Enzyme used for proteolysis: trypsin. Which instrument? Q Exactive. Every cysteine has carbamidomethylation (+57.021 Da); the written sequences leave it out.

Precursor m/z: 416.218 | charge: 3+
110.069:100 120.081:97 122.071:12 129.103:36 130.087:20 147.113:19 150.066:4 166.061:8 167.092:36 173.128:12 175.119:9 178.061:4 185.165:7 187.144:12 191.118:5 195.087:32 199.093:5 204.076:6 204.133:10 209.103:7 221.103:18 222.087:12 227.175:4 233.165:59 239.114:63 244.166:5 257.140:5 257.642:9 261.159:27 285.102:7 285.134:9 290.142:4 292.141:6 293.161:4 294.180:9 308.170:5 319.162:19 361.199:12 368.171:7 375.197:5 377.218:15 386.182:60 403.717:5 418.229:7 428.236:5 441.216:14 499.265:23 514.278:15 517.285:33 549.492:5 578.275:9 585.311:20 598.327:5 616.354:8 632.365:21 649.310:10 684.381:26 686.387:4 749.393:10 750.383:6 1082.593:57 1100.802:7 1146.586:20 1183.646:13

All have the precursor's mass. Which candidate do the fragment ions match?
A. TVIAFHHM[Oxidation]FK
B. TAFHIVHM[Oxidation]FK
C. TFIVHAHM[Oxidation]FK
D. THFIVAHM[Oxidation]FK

D fits best.

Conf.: 99%
Annotation:
110.069 Imm-H
120.081 Imm-F
239.114 b2+
386.182 b3+
233.165 internal FI-CO
129.103 y1-H2O+
261.159 internal FI
684.381 y6-CH4SO+
499.265 b4+
585.311 y5-CH4SO+
130.087 y1-NH3+
147.113 y1+
221.103 b2-H2O+
514.278 y4-CH4SO+
377.218 y3-CH4SO+
441.216 y3+
649.310 y5+
578.275 y4+
294.180 y2+
285.134 internal HF
209.103 internal AH
285.102 internal HM[Oxidation]
368.171 b3-H2O+
598.327 b5+
257.140 internal HF-CO
308.170 internal VAH
403.717 b7++